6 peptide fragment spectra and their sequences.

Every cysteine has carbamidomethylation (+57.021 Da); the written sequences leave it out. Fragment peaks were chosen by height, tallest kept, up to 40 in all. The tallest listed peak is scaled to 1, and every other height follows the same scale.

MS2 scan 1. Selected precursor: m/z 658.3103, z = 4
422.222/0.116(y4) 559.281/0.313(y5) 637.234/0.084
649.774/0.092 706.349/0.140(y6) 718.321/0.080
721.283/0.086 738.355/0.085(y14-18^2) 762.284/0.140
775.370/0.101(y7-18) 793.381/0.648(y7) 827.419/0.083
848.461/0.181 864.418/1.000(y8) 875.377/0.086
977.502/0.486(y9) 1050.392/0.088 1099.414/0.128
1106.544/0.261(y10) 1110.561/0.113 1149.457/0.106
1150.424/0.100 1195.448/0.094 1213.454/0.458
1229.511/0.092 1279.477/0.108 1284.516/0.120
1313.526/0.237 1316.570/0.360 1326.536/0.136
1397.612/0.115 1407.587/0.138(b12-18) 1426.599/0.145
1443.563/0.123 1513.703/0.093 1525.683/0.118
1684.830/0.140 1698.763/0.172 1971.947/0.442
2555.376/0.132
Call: VLYQM(ox)GHEYSSNVELASFHSTSK
Estimated probability: 0.90
Could also be: none found
Modified residues: oxidation on M5 | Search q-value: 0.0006 | Order taken from the database: V1-V13, S20-K23

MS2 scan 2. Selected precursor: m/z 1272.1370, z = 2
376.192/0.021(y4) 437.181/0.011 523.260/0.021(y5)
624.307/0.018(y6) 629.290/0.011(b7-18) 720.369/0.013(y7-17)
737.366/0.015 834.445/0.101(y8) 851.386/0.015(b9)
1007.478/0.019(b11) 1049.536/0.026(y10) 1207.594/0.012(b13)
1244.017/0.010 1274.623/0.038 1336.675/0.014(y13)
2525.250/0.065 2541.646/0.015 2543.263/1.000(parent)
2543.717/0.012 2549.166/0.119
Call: NSSLASSGFGVSLSSLSQPLTFGSGR
Estimated probability: 0.90
Could also be: none found
Modified residues: none | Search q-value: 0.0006 | Order taken from the database: N1-F9, G10-V11, S12-L13, S14-L16, S17-Q18, P19-L20, G23-R26

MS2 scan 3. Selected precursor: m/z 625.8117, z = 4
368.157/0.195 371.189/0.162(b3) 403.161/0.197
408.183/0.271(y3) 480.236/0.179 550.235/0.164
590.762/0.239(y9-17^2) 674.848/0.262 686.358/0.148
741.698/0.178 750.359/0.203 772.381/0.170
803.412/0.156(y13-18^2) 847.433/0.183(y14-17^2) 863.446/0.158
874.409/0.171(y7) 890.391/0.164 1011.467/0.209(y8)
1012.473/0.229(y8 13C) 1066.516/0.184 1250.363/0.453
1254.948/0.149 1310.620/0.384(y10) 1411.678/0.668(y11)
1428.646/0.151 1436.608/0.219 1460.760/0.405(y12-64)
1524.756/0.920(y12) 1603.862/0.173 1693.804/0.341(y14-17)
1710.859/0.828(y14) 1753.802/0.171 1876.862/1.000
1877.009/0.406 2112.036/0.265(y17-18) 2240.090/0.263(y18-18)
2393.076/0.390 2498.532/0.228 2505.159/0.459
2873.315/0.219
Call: IEQQYQSVLTLWHESHINM(ox)K
Estimated probability: 0.90
Could also be: none found
Modified residues: oxidation on M19 | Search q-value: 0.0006 | Order taken from the database: I1-Q3, Q4-Q6, S7-V8, L11-W12, E14-I17, N18-K20

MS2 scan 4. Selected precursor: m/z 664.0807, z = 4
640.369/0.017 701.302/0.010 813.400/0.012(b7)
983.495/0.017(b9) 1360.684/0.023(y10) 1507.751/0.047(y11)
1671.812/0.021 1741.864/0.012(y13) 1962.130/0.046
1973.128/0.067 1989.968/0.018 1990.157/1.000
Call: NDYVHALVAYFNIEFTRCHKR
Estimated probability: 0.90
Could also be: none found
Modified residues: only the fixed ones | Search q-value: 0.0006 | Order taken from the database: N1-L7, N12-R21

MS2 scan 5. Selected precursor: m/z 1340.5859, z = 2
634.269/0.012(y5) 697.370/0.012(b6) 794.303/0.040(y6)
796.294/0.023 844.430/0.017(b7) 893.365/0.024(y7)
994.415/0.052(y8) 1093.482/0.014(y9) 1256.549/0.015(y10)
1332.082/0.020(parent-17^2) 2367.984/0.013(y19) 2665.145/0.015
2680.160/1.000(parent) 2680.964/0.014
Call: NVVQQQFCGEYAYVTVCNQCGR
Estimated probability: 0.90
Could also be: none found
Modified residues: only the fixed ones | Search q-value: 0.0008 | Order taken from the database: N1-V3, C8-A12, N18-R22

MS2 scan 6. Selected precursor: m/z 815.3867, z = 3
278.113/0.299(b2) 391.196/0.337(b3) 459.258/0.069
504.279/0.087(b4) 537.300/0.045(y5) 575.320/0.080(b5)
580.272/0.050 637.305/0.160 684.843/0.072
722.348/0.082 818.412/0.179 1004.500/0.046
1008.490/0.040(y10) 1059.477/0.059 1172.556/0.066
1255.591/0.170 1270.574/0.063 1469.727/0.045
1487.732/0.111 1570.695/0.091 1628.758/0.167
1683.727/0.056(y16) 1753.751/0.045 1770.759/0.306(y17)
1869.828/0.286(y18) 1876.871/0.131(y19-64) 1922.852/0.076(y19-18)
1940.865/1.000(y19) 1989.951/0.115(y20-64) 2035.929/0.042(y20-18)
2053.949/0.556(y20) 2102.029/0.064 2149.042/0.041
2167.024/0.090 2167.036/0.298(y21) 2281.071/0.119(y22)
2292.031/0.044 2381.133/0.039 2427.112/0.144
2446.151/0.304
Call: YNLIAVSNHYGGM(ox)GGGHYTAFAK
Estimated probability: 0.90
Could also be: none found
Modified residues: oxidation on M13 | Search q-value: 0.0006 | Order taken from the database: N8-M13, G14-Y18, T19-K23

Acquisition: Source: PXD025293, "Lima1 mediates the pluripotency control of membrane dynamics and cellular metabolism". Source species: Mus musculus. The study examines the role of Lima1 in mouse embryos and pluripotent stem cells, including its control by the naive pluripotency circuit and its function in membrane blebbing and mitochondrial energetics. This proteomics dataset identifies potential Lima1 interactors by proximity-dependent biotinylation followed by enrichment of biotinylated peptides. The peptides come from proteins digested with trypsin. Measurements were performed with timsTOF Pro as the instrument. Processing: isotope clusters collapsed and converted to charge 1; other peaks left as measured.